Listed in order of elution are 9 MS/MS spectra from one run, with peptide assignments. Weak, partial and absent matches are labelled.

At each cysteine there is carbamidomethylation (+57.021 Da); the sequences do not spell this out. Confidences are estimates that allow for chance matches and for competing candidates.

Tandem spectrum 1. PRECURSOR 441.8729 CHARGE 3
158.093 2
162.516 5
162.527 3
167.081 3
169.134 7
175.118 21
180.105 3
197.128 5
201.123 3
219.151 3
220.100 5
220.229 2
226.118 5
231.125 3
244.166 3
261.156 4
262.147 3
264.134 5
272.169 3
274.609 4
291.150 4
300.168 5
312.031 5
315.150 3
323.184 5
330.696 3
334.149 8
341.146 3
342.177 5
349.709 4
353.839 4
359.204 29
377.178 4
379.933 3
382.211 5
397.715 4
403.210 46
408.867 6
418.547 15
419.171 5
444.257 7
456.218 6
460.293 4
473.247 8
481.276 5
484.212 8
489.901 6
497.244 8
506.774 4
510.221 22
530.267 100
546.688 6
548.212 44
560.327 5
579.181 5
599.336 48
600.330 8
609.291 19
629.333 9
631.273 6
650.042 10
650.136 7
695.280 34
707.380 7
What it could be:
1) DRM[+15.9949]EFVGNPSR (prob. 0.90)
Intensity explained: 44%; Neutral mass: 1322.597 Da
Peaks accounted for: y(1)-NH3 = 158.093; y(1) = 175.118; y(3)++ = 180.105; y(2) = 262.147; b(4)++ = 274.609; y(3)-NH3 = 342.177; y(3) = 359.204; b(3) = 419.171; y(4)-NH3 = 456.218; y(4) = 473.247; b(4)-CH4SO = 484.212; y(5) = 530.267; b(4) = 548.212; y(6) = 629.333; b(5) = 695.280

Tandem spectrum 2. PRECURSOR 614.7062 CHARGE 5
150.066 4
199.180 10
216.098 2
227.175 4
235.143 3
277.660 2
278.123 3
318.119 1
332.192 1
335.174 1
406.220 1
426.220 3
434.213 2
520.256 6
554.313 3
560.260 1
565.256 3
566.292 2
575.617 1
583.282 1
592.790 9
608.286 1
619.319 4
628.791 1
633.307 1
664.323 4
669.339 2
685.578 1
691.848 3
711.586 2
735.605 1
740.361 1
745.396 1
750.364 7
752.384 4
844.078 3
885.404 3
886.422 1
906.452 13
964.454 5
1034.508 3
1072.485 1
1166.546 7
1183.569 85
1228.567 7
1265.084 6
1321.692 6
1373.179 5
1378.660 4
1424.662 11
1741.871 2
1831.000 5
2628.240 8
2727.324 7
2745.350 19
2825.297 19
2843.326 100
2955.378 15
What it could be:
1) LLSQVVRPQETARS[+79.9663]PAHSFTDDKHNR (prob. 0.90)
2) LLSQVVRPQET[+79.9663]ARSPAHSFTDDKHNR (prob. 0.10)
Localization is not certain.
Intensity explained: 47%; Neutral mass: 3068.495 Da
Peaks accounted for for the leading candidate: a(2) = 199.180; internal SQ = 216.098; b(2) = 227.175; y(4)++ = 277.660; y(5)++ = 335.174; y(3) = 426.220; y(4) = 554.313; y(9)++ = 560.260; y(10)++ = 628.791; y(5) = 669.339; y(21)++ = 1265.084; y(24)-H3PO4++ = 1373.179; y(23)++ = 1378.660; y(12) = 1424.662; y(22) = 2628.240; y(24)-H3PO4 = 2745.350; y(24)-H2O = 2825.297; y(24) = 2843.326

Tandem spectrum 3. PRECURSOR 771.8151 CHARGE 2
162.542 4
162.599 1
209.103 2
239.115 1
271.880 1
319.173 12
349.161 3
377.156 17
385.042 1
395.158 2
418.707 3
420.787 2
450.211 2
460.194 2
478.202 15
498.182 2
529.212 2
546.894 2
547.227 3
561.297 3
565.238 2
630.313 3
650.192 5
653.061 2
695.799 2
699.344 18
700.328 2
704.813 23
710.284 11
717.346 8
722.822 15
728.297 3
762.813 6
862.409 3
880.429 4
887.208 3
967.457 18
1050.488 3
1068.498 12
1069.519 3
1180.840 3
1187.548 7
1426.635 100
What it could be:
1) [-17.0265]-QQHTSYS[+79.9663]SLESRG (prob. 0.60)
2) [-17.0265]-QQHTSYSS[+79.9663]LESRG (prob. 0.35)
Localization is not certain.
Neutral mass: 1541.616 Da
Peaks accounted for for the leading candidate: internal HT = 239.115; y(3) = 319.173; a(3) = 349.161; b(3) = 377.156; a(4) = 450.211; b(4)-H2O = 460.194; b(4) = 478.202; b(5)-H2O = 547.227; y(5) = 561.297; b(5) = 565.238; y(6)-H2O = 630.313; b(6)-H2O = 710.284; y(7)-H3PO4 = 717.346; precursor-H3PO4++ = 722.822; b(6) = 728.297; precursor-H2O++ = 762.813; y(10)-H3PO4 = 1068.498

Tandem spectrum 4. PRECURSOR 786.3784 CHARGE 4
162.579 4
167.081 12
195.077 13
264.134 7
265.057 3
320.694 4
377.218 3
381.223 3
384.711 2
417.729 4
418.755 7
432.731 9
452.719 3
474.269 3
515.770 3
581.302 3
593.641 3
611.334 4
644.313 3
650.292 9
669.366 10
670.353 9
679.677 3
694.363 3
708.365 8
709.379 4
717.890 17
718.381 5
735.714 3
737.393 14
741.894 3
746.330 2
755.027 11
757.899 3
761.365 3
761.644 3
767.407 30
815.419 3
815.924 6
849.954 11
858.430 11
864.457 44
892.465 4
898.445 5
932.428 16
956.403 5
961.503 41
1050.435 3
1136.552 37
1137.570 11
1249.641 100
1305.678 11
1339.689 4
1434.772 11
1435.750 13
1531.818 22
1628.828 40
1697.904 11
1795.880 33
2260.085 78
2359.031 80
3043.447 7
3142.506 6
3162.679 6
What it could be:
1) VKEVHDALEDLPS[+79.9663]PPPPLS[+79.9663]PPPTTSPHK (prob. 0.90)
Intensity explained: 57%; Neutral mass: 3141.484 Da
Peaks accounted for: internal PS[+79.9663] = 265.057; y(3) = 381.223; y(8)++ = 432.731; y(10)-H3PO4++ = 515.770; y(13)-H3PO4++ = 669.366; y(6) = 670.353; b(6) = 708.365; y(14)-H3PO4++ = 717.890; y(7) = 767.407; y(15)++ = 815.419; y(8) = 864.457; y(17)-H3PO4++ = 898.445; y(9) = 961.503; b(10) = 1136.552; b(11) = 1249.641; y(14)-H3PO4 = 1434.772; y(15)-H3PO4 = 1531.818; y(17)-H3PO4 = 1795.880; b(21)-NH3 = 2359.031; y(27) = 3043.447; precursor = 3142.506

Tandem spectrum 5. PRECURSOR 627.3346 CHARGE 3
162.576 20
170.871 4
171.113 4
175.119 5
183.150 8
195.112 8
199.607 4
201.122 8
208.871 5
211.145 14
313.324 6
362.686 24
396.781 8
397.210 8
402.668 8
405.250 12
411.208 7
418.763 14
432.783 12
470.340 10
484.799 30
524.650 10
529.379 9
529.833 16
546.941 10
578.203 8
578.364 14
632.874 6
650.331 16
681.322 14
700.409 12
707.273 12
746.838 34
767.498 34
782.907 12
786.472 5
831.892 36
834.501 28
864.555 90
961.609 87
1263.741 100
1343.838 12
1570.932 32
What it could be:
1) GGSKDLS[+79.9663]PPPPPISPIIK (prob. 0.70)
2) GGS[+79.9663]KDLSPPPPPISPIIK (prob. 0.15)
Localization is not certain.
Neutral mass: 1878.982 Da
Peaks accounted for for the leading candidate: internal PI-CO = 183.150; internal PP = 195.112; internal IS = 201.122; internal PI = 211.145; b(8)-H3PO4++ = 362.686; b(8)-H2O++ = 402.668; internal PPPI = 405.250; b(9)-H3PO4++ = 411.208; y(8)++ = 432.783; y(4) = 470.340; y(10)++ = 529.833; y(11)++ = 578.364; b(7)-H2O = 707.273; y(7) = 767.498; y(16)-H3PO4++ = 834.501; y(8) = 864.555; y(9) = 961.609

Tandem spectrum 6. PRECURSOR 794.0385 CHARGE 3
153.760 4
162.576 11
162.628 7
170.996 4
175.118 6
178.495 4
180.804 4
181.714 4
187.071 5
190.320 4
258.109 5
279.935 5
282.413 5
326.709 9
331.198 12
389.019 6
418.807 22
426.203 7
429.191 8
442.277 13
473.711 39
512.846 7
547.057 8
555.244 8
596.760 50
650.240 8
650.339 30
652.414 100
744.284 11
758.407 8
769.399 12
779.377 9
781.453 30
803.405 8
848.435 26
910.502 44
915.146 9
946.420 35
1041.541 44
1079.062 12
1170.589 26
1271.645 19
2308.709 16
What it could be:
1) RHS[+79.9663]DVSLAYTEMEEPLGPLR (prob. 0.70)
2) RHSDVS[+79.9663]LAYTEMEEPLGPLR (prob. 0.15)
Localization is not certain.
Neutral mass: 2379.094 Da
Peaks accounted for for the leading candidate: y(1) = 175.118; y(6)++ = 326.709; b(7)-H2O++ = 429.191; y(4) = 442.277; b(8)++ = 473.711; b(9)++ = 555.244; b(10)-H2O++ = 596.760; y(6) = 652.414; b(6)-H2O = 744.284; y(7) = 781.453; b(8)-H3PO4 = 848.435; y(8) = 910.502; b(8) = 946.420; y(9) = 1041.541; y(10) = 1170.589; y(11) = 1271.645

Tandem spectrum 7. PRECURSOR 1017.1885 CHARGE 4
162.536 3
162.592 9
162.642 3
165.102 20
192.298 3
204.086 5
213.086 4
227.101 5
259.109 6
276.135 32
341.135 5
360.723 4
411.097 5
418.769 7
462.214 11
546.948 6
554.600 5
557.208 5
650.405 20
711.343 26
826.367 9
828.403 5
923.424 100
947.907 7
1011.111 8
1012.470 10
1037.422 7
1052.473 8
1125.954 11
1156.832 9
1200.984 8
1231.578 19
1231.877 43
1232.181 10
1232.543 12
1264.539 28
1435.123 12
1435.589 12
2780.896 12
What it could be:
1) FQPEPYGLEDDRRS[+79.9663]LGPDDEEPYDLEPDYSTANR (prob. 0.30)
2) FQPEPYGLEDDRRSLGPDDEEPY[+79.9663]DLEPDYSTANR (prob. 0.15)
3) FQPEPY[+79.9663]GLEDDRRSLGPDDEEPYDLEPDYSTANR (prob. 0.10)
Localization is not certain.
Neutral mass: 4064.725 Da
Peaks accounted for for the leading candidate: internal PD = 213.086; internal PE = 227.101; b(2)-NH3 = 259.109; b(2) = 276.135; y(8)++ = 462.214; y(6) = 711.343; y(7) = 826.367; y(8) = 923.424; y(9) = 1052.473

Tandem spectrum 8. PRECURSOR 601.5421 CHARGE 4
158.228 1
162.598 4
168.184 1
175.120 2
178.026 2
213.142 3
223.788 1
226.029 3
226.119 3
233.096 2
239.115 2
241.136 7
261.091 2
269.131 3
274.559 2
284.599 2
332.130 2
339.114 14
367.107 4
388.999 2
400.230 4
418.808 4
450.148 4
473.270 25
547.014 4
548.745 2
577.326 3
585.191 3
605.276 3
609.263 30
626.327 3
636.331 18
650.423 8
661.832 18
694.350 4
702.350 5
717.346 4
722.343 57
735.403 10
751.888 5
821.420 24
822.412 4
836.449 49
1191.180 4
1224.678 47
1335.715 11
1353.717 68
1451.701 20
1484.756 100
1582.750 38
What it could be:
1) VDHGAEIVMEALRLS[+79.9663]GGTSPQR (prob. 0.65)
2) VDHGAEIVMEALRLSGGTS[+79.9663]PQR (prob. 0.20)
Localization is not certain.
Neutral mass: 2402.139 Da
Peaks accounted for for the leading candidate: y(1) = 175.120; internal PQ = 226.119; internal ME-CO = 233.096; internal ME = 261.091; internal MEA = 332.130; y(3) = 400.230; y(11)-H3PO4++ = 577.326; b(6) = 609.263; y(12)++ = 661.832; a(7) = 694.350; y(7) = 702.350; y(13)-H2O++ = 717.346; b(7) = 722.343; b(8) = 821.420; y(12)-H3PO4 = 1224.678; y(13)-H3PO4 = 1353.717; y(13) = 1451.701; y(14)-H3PO4 = 1484.756; y(14) = 1582.750

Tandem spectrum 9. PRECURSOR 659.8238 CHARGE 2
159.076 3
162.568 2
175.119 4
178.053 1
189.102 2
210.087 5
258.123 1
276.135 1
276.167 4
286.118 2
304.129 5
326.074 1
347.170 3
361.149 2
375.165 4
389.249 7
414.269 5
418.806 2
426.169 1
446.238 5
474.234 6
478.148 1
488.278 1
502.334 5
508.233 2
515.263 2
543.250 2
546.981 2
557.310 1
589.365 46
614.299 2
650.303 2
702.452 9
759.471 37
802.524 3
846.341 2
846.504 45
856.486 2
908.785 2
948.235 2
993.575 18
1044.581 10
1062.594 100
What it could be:
1) ASS[+79.9663]FSGISILTR (prob. 0.98)
Intensity explained: 78%; Neutral mass: 1317.633 Da
Peaks accounted for: b(2) = 159.076; y(1) = 175.119; y(2) = 276.167; b(3) = 326.074; b(4)-H3PO4 = 375.165; y(3) = 389.249; y(4) = 502.334; y(5) = 589.365; y(6) = 702.452; y(7) = 759.471; y(8) = 846.504; y(9) = 993.575; y(10)-H3PO4 = 1062.594

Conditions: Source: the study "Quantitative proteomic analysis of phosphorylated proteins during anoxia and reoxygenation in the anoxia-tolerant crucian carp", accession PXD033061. Taxonomy: Carassius carassius. The digestion used trypsin. MS/MS acquired on Q Exactive.